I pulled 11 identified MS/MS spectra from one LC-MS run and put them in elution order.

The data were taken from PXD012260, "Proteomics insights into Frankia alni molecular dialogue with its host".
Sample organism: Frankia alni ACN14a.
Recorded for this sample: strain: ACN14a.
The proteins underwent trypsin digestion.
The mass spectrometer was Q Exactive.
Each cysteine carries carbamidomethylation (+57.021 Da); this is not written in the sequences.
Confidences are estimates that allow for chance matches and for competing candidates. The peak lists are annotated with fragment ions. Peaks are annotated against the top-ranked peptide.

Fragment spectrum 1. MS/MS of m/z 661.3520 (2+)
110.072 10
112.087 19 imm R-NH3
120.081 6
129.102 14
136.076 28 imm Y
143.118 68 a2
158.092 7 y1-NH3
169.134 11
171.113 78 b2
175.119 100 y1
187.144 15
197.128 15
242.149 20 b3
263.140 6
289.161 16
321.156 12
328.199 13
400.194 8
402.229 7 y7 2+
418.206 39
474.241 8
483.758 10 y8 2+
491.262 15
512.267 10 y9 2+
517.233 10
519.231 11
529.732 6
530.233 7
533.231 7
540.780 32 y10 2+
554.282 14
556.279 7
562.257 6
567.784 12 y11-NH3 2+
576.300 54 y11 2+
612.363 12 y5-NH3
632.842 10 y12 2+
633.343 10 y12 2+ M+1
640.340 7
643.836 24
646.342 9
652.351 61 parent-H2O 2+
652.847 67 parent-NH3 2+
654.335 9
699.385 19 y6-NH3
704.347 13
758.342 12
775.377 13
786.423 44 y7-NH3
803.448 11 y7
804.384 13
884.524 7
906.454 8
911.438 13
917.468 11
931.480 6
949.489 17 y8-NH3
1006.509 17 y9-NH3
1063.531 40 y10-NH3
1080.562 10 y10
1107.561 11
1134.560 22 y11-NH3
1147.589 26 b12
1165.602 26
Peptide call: GLAGGYSSNALRR, 99%
Share of listed intensity explained: 65%; Cleavages seen: 7 of 12

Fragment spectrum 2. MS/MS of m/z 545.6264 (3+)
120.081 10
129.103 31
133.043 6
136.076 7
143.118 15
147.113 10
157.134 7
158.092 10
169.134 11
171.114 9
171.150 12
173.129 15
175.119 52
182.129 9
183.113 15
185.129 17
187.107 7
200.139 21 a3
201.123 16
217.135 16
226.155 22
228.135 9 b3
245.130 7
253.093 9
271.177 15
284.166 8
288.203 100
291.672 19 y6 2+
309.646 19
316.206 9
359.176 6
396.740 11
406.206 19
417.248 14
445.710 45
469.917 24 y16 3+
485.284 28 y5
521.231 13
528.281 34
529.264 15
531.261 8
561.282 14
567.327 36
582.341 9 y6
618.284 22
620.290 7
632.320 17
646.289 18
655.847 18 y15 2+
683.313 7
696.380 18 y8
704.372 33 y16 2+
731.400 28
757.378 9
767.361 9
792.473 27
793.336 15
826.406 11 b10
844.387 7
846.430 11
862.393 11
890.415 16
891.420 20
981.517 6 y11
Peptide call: GGLPGGSKDGLGGPPGGRV, 90%
Share of listed intensity explained: 18%; Cleavages seen: 7 of 18

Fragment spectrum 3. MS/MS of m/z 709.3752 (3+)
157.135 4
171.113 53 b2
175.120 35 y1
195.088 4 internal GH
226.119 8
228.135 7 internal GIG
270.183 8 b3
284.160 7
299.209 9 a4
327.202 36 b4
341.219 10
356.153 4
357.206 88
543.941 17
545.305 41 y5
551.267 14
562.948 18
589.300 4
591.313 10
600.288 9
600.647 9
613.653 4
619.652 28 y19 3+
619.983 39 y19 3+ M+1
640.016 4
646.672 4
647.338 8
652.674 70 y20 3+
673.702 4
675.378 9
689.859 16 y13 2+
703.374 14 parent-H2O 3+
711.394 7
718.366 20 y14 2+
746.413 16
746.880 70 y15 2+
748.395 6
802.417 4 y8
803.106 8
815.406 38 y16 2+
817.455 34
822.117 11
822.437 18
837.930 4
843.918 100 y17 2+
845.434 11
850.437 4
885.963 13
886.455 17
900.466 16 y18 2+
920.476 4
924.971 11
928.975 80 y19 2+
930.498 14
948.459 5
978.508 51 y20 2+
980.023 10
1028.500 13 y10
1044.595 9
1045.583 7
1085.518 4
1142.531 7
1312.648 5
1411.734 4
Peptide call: AVVGIGHGGPPRPEAADGLAER, 99%
Share of listed intensity explained: 62%; Cleavages seen: 12 of 21

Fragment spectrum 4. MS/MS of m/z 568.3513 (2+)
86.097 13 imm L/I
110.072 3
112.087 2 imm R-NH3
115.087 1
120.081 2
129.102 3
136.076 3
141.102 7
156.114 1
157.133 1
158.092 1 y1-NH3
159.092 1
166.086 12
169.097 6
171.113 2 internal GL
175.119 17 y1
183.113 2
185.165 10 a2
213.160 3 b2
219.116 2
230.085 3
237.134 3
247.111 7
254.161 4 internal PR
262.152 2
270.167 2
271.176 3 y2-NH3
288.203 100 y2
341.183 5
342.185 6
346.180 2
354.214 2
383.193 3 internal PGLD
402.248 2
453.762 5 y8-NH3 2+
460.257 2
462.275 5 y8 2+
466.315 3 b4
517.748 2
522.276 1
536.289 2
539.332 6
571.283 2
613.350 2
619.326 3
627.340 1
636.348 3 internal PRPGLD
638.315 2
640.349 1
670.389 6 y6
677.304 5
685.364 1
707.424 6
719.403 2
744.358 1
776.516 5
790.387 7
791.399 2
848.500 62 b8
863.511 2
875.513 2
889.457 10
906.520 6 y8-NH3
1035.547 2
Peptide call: LVPRPGLDLR, 90%
Share of listed intensity explained: 62%; Cleavages seen: 4 of 9
Probably co-isolated: VM[Oxidation]VICDNLR/2 at m/z 568.28, with b2 247.111, b3 346.180, y3 402.248, y5 677.304, y6 790.387, y7 889.457

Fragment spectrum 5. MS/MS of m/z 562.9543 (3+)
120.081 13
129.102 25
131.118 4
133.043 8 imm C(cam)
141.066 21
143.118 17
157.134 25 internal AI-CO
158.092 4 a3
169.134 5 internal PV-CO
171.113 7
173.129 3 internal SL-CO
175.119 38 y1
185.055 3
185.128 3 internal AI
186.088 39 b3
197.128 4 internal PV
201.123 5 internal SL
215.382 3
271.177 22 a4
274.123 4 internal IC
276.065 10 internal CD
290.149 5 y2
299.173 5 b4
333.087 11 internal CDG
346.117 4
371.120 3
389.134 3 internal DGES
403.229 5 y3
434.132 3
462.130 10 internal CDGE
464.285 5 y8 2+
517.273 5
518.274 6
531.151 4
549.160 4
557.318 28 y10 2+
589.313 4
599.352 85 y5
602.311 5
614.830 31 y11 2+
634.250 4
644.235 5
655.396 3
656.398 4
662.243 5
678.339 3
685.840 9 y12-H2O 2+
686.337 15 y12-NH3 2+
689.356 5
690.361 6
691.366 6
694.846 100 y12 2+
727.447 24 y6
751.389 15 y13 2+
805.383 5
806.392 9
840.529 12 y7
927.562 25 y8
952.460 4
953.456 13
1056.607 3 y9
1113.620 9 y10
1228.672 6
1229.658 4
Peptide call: GGAICDGESLKPVIDR, 99%
Share of listed intensity explained: 73%; Cleavages seen: 12 of 15

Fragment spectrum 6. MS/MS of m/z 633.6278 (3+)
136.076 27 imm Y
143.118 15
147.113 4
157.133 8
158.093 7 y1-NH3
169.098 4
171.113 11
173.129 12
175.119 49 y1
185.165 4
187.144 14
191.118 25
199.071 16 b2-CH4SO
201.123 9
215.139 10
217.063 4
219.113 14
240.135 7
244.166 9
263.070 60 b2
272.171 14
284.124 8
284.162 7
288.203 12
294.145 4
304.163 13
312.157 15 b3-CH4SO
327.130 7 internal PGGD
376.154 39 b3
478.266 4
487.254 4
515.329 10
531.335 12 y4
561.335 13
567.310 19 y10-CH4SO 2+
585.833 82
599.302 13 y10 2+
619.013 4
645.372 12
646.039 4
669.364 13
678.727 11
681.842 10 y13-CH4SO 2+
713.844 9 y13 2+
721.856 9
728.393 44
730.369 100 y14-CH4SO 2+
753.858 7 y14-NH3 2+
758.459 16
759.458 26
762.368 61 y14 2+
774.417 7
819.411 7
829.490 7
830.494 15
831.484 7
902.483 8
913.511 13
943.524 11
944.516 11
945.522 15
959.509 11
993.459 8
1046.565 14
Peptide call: M[Oxidation]DLPGGDAGLM[Oxidation]YDSLRR, 90%
Share of listed intensity explained: 43%; Cleavages seen: 6 of 16

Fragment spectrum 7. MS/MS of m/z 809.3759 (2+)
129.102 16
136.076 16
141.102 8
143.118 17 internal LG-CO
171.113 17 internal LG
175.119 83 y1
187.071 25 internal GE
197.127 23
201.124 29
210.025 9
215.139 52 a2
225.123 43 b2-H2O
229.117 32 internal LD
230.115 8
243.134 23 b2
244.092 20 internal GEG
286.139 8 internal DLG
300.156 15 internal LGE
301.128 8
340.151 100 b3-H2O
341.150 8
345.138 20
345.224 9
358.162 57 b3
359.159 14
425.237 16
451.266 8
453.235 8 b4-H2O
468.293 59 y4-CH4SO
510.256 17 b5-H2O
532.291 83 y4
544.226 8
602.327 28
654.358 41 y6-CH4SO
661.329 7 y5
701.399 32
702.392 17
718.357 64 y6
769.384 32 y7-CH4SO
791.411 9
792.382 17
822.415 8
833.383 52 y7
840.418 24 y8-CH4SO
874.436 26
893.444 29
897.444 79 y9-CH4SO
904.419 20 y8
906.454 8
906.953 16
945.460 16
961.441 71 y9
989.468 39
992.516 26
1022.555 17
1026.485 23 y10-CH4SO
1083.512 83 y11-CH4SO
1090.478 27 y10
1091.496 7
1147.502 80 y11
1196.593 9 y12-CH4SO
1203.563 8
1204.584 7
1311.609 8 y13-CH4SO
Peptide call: ELDLGEGADGEPIM[Oxidation]R, 99%
Share of listed intensity explained: 71%; Cleavages seen: 11 of 14
Probably co-isolated: SLQHAGIDAVTQDVDGTNAADVAR/3 at m/z 808.73, with b2 201.124, y3 345.224, y6 602.327, b8 822.415, y9 874.436, b9 893.444, y10 989.468, b10 992.516, y12 1203.563

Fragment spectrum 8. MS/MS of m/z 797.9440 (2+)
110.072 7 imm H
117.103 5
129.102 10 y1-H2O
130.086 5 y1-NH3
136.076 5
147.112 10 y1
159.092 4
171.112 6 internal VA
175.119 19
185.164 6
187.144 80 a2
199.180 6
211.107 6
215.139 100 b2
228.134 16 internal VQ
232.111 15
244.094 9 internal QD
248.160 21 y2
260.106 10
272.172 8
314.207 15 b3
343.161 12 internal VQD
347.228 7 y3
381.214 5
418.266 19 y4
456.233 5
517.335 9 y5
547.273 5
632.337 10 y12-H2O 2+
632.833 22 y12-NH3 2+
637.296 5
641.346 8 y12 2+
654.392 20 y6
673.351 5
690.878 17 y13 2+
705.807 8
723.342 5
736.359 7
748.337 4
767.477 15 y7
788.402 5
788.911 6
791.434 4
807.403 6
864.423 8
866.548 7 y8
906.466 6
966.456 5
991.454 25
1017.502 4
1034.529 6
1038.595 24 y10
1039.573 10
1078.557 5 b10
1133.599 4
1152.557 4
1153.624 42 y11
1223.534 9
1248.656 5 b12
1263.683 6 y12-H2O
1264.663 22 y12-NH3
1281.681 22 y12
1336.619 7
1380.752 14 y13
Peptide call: TLVQDGDVLHVAVTK, 99%
Share of listed intensity explained: 70%; Cleavages seen: 12 of 14

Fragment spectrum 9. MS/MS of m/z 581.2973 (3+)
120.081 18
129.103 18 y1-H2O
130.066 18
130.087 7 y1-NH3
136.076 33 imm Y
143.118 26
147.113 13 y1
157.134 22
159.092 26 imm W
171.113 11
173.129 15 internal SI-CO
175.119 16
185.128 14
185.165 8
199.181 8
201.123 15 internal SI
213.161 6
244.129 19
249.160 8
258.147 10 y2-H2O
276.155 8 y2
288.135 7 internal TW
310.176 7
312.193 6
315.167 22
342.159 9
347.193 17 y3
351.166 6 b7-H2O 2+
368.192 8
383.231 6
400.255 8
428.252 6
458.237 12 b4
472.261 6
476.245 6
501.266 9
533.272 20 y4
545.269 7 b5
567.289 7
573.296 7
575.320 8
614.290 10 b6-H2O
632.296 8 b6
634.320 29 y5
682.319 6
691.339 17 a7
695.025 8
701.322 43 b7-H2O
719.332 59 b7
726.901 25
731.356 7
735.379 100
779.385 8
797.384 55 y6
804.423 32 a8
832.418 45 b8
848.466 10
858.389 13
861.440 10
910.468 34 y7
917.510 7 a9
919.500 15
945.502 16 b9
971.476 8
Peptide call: RTAESSSILYTWAEK, 99%
Share of listed intensity explained: 53%; Cleavages seen: 11 of 14

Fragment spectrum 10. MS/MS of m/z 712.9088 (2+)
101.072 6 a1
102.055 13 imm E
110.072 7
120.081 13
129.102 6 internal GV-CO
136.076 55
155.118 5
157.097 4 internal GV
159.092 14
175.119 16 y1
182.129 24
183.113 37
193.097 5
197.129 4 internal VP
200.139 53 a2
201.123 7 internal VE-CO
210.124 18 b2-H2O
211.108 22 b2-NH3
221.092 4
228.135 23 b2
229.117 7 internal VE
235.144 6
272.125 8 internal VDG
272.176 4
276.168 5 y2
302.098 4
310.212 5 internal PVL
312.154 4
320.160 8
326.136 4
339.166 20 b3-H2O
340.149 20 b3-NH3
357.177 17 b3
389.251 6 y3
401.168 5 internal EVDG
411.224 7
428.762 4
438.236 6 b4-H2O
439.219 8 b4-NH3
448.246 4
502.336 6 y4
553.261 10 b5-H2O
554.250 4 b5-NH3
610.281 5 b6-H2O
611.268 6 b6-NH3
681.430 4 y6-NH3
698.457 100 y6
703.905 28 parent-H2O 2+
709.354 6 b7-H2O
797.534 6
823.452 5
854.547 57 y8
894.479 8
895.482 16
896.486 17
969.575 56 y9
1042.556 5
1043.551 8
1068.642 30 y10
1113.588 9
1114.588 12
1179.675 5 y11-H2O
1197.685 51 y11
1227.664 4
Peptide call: QVEVDGVPVLLTR, 99%
Share of listed intensity explained: 68%; Cleavages seen: 9 of 12

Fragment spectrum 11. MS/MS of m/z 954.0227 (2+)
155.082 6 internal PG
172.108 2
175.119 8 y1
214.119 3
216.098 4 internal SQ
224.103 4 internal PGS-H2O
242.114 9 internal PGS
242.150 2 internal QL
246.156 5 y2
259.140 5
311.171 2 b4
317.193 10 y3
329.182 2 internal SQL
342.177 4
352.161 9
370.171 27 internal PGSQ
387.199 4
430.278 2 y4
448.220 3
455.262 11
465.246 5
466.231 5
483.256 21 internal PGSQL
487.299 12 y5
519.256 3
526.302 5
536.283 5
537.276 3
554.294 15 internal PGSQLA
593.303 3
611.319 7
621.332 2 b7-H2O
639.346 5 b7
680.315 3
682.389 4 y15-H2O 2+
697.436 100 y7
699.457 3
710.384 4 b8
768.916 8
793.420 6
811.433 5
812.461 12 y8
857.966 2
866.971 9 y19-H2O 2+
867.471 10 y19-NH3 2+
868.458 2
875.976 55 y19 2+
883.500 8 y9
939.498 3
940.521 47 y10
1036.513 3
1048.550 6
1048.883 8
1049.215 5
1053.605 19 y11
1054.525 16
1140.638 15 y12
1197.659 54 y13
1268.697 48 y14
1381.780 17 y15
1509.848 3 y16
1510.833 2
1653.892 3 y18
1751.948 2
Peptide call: GVPGSQLAGSLGADPIGLAAR, 99%
Share of listed intensity explained: 78%; Cleavages seen: 18 of 20